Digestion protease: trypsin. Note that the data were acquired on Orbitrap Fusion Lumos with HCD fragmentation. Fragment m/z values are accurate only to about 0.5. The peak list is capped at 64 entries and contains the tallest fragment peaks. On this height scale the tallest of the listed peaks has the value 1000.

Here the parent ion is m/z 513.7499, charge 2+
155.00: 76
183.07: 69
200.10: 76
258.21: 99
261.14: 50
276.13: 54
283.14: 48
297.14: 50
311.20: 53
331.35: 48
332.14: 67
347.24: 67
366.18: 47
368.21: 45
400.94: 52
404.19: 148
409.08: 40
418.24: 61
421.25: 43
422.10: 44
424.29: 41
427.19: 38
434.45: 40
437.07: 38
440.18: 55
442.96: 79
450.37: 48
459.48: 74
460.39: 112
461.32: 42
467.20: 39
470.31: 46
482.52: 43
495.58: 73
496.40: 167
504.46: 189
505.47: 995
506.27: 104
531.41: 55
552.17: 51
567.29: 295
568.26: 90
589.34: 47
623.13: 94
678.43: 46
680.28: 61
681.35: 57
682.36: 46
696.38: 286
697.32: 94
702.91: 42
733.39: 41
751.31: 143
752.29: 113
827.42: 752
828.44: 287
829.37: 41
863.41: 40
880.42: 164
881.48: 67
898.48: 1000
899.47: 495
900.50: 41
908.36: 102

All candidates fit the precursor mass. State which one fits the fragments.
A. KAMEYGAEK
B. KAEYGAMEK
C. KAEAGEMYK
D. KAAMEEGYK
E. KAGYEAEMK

It is A, KAMEYGAEK. Looking at matched b and y ions, we get 14 for A, 6 for B, 4 for C, 6 for D and 4 for E.

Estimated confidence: 99%
Interpreted peaks: 276.13: y2, 347.24: y3, 404.19: y4, 567.29: y5, 696.38: y6, 827.42: y7, 898.48: y8, 200.10: b2, 460.39: b4, 680.28: b6, 751.31: b7, 880.42: b8, 258.21: y2-H2O, 183.07: b2-NH3, 733.39: b7-H2O, 863.41: b8-NH3, 461.32: b4 iso1, 568.26: y5 iso1, 697.32: y6 iso1, 828.44: y7 iso1, 899.47: y8 iso1